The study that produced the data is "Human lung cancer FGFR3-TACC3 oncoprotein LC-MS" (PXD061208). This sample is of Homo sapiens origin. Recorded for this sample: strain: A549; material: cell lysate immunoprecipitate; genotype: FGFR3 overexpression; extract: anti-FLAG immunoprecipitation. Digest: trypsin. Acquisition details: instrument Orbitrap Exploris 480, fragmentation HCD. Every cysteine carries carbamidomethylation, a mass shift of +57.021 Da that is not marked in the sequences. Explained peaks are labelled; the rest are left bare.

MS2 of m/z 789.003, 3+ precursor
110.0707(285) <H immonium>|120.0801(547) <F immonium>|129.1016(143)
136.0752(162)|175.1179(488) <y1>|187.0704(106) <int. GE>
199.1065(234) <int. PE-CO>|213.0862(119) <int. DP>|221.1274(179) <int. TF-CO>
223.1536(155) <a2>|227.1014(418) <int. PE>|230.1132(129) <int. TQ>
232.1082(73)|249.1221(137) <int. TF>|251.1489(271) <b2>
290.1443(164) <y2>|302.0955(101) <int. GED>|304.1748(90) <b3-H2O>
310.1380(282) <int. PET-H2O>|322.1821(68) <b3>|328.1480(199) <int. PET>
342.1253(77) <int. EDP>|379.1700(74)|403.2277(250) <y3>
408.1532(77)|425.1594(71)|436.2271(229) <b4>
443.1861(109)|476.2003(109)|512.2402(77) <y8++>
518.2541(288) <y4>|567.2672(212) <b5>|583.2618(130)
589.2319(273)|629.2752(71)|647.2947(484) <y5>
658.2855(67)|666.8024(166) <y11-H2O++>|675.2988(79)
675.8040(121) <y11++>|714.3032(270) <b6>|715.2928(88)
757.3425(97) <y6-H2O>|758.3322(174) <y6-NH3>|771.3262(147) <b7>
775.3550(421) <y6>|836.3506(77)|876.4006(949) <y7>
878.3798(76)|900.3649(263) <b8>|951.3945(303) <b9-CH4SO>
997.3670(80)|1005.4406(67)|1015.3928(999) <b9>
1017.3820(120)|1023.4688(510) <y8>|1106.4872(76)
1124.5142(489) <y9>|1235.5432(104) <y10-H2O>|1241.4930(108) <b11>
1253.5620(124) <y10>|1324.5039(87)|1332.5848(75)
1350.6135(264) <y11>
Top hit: HLANMM[Oxidation]GEDPETFTQEDIDR [50%]; else HLANM[Oxidation]MGEDPETFTQEDIDR [45%]
Positional isomers that this scan does not fully resolve.
From protein: Small ribosomal subunit protein uS9m (MRPS9, P82933) | Position in protein: 87-106 | Taxon: Homo sapiens | Measured neutral mass: 2363.987 Da